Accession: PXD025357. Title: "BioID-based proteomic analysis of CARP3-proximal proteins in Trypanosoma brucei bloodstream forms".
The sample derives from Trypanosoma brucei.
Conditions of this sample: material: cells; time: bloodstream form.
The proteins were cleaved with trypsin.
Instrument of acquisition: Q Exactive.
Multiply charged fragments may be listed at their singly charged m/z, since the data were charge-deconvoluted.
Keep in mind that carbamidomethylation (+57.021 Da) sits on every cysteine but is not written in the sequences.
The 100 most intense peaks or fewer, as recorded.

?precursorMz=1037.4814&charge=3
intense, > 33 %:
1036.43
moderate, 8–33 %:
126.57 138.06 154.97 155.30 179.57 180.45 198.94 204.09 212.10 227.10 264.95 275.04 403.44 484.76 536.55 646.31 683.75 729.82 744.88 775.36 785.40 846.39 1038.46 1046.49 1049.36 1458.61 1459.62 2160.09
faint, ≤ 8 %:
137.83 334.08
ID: KIEVEGEPIVEDEANPEADAEAEAEAEAR
Posterior probability: 60%
Other contenders: none of these, 40%
Peaks accounted for: 646.31 -> y6 | 775.36 -> y7 | 846.39 -> y8 | 729.82 -> y14 2+ | 785.40 -> b7 | 227.10 -> internal-EP